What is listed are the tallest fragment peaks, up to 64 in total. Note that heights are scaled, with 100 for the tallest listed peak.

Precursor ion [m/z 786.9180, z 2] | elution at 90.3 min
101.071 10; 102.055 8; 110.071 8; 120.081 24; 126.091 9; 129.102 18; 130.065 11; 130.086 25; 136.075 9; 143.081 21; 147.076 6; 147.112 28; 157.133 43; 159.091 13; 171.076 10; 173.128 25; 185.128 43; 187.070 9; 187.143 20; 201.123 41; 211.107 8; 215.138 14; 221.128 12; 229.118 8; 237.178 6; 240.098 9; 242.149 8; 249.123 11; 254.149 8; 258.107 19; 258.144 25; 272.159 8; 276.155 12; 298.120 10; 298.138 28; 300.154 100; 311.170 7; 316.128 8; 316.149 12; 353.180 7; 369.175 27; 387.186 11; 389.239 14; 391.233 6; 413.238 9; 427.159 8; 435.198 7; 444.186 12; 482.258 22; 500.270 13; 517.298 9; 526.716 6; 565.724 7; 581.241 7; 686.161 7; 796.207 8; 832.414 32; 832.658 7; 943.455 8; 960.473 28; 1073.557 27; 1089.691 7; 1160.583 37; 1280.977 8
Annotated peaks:
| m/z | ion |
|---|---|
| 147.112 | y1 +K |
| 276.155 | y2 +E |
| 389.239 | y3 +L |
| 517.298 | y4 +Q |
| 832.414 | y6 +WE |
| 960.473 | y7 +Q |
| 1073.557 | y8 +I |
| 1160.583 | y9 +S |
| 185.128 | b2 +IA |
| 300.154 | b3 +D |
| 413.238 | b4 +L |
| 500.270 | b5 +S |
| 129.102 | y1-H2O |
| 130.086 | y1-NH3 |
| 258.144 | y2-H2O |
| 943.455 | y7-NH3 |
| 482.258 | b5-H2O |
| 157.133 | a2 |
| 272.159 | a3 |
| 173.128 | internal-LS-CO |
| 187.070 | internal-AD |
| 201.123 | internal-LS |
| 229.118 | internal-DL |
| 240.098 | internal-EQ-H2O |
| 242.149 | internal-IQ |
| 258.107 | internal-EQ |
| 298.120 | internal-WE-H2O |
| 298.138 | internal-DLS-H2O |
| 316.128 | internal-WE |
| 316.149 | internal-DLS |
| 387.186 | internal-ADLS |
| 444.186 | internal-QWE |
| 101.071 | immonium Q |
| 102.055 | immonium E |
| 159.091 | immonium W |
Likeliest peptide: IADLSIQWEQLEK
Conf.: 99%
Competing matches: n/a
Modified residues: none
Calculated mass: 1571.8195 Da
Mass error: +1.2 ppm
Intensity explained: 71%
Bond coverage: 10 of 12
Cleavage: one end was not made by the enzyme
Order taken from the database: I1-A2, W8-E9

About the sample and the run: This one is from Brugia malayi. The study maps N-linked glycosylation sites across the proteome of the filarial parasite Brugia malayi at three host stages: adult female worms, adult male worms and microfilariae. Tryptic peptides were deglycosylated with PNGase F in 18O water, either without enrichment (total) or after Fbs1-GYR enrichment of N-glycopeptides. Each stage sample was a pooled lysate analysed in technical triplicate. Recorded for this sample: material: whole worms; time: adult female; treatment: PNGase F deglycosylation in 18O water; extract: total tryptic peptides (no enrichment). Digest: trypsin. These are HCD spectra acquired on Q Exactive.